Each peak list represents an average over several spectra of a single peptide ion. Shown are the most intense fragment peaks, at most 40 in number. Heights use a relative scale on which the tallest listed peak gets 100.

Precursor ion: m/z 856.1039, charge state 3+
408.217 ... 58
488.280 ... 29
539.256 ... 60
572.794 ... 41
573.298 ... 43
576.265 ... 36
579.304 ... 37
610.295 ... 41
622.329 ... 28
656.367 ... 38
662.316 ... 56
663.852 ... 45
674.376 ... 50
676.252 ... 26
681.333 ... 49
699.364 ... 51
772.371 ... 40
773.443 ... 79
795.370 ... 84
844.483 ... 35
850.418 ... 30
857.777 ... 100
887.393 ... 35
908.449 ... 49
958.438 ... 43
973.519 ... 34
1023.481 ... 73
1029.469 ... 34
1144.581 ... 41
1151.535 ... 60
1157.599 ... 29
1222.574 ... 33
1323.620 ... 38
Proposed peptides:
1. FLVQSVVAENGVTAQDINAAMFNK (99%)
Modified residues: none
Formula: C113H180N30O36S
Calculated mass: 2565.2897 Da
Intensity explained: 64%
Order not fixed by the main ion series: F1-Q4, S5-V6, N10-G11, F22-K24
Peak identities: 408.217 y3; 488.280 b4; 539.256 y4; 576.265 y10++; 610.295 y5; 656.367 b6-H2O; 662.316 y12++; 674.376 b6; 681.333 y6; 773.443 b7; 795.370 y7; 844.483 b8; 850.418 prec-NH3+++; 908.449 y8; 973.519 b9; 1023.481 y9; 1144.581 b11; 1151.535 y10; 1222.574 y11; 1323.620 y12

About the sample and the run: The sample was prepared from Zea mays. MS2 fragmentation method: CID.